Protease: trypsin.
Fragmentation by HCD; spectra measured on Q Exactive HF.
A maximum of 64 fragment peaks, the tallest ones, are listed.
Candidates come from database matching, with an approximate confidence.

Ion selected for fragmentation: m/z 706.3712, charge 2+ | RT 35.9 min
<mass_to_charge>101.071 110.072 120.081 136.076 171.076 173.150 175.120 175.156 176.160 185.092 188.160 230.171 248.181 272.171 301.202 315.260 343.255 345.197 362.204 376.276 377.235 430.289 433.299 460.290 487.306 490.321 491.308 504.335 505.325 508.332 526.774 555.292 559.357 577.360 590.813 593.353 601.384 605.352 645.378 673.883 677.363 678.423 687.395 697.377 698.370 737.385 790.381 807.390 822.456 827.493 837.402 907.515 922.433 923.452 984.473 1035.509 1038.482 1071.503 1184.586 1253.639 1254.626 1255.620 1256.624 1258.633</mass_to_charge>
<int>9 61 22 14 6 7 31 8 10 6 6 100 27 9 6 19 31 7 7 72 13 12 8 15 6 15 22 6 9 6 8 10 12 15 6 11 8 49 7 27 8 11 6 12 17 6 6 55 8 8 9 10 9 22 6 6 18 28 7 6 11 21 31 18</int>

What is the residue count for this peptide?
The peptide is 9 residues long.

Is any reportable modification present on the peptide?
Yes. On the peptide: a TMT 6/10/11-plex tag on the N-terminus and deamidation on N3.

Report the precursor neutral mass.
The expression (m/z − 1.00728) × 2 evaluates to 1410.728 Da.

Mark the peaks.
175.120: y1
807.390: y6
922.433: y7
1035.509: y8
377.235: b1
490.321: b2
605.352: b3
577.360: a3
697.377: parent-H2O++
110.072: H immonium
120.081: F immonium
136.076: Y immonium
230.171: whole tag

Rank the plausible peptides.
[TMT6plex]-FLN[Deamidated]HFANYR [very likely, 95%]

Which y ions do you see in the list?
y1, y6, y7 and y8.

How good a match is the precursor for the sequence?
Referenced to the computed m/z of 706.3696, the error is +2.2 ppm.

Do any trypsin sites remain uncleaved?
No missed sites.

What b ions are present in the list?
b1, b2 and b3.